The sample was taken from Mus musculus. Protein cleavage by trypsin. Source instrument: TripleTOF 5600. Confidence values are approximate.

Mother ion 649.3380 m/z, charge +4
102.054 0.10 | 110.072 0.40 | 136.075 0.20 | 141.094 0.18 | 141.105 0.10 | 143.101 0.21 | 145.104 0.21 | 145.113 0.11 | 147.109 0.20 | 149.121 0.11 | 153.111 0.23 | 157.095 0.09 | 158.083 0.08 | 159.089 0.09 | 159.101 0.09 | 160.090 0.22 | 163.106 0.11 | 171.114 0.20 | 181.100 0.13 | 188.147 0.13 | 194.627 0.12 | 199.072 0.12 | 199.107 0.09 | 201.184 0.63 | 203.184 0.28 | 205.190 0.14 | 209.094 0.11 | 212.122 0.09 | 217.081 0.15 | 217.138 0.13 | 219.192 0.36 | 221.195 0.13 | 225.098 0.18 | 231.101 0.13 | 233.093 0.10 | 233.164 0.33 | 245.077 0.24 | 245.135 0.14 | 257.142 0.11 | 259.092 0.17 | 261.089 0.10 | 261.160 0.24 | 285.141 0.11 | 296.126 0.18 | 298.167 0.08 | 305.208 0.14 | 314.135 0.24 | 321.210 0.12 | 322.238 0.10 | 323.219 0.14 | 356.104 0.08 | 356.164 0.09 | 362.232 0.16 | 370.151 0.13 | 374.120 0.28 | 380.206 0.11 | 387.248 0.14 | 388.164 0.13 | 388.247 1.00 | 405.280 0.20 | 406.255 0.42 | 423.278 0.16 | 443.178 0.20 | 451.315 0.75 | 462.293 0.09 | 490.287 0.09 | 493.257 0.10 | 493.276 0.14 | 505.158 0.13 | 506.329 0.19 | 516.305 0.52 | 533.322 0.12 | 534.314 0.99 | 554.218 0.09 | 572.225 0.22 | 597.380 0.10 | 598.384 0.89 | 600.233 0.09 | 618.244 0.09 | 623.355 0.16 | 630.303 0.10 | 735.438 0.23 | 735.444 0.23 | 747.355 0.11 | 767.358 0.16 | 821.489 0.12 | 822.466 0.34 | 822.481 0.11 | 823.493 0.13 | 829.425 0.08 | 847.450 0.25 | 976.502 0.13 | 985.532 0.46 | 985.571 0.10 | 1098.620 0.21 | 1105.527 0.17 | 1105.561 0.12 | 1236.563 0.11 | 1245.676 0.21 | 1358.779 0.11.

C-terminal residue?
Lysine (K).

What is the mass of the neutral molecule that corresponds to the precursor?
The m/z less the proton mass (1.00728), all multiplied by 4, is 2593.323 Da.

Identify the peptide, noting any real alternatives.
[iTRAQ8plex]-TQPTDEEMLFIYSHFK[iTRAQ8plex]
ID confidence: high, 99%
Next best: -

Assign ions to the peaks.
451.315 y(1), 598.384 y(2), 735.444 y(3), 822.481 y(4), 985.532 y(5), 493.276 y(5)^2, 1098.620 y(6), 1245.676 y(7), 623.355 y(7)^2, 1358.779 y(8), 406.255 b(1), 534.314 b(2), 847.450 b(5), 976.502 b(6), 1105.527 b(7), 1236.563 b(8), 516.305 b(2)-H2O, 829.425 b(5)-H2O, 506.329 a(2), 314.135 int. PTD, 374.120 int. DEE, 443.178 int. PTDE, 505.158 int. DEEM, 102.054 imm. E, 110.072 imm. H, 136.075 imm. Y

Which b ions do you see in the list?
b1, b2, b5, b6, b7 and b8.

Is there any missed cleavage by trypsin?
No missed sites.